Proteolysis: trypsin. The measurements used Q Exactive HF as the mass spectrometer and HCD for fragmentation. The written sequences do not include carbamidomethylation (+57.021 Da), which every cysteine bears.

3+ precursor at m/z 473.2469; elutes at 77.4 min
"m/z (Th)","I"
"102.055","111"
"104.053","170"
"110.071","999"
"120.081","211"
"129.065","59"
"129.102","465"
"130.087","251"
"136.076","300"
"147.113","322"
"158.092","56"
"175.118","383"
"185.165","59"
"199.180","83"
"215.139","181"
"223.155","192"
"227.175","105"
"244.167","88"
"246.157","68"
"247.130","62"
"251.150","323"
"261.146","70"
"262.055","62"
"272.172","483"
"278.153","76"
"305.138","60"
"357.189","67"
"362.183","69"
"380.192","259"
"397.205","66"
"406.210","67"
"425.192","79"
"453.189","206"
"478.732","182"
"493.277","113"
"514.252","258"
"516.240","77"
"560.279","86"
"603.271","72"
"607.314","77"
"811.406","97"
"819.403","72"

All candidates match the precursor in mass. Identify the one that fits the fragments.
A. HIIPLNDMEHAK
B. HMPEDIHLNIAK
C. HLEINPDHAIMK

Candidate C: HLEINPDHAIMK. Match counts for b and y ions: 2 for A, 1 for B and 11 for C.

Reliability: very high
Fragment annotation: imm. H (110.071), y1-18 (129.102), b2 (251.150), y1 (147.113), b3 (380.192), b9^2+ (514.252), y1-17 (130.087), a2 (223.155), b8^2+ (478.732), imm. M (104.053), b4 (493.277), imm. E (102.055), y7 (811.406), b5 (607.314), y2 (278.153), b7 (819.403), b3-18 (362.183), y7^2+ (406.210), y7-18^2+ (397.205)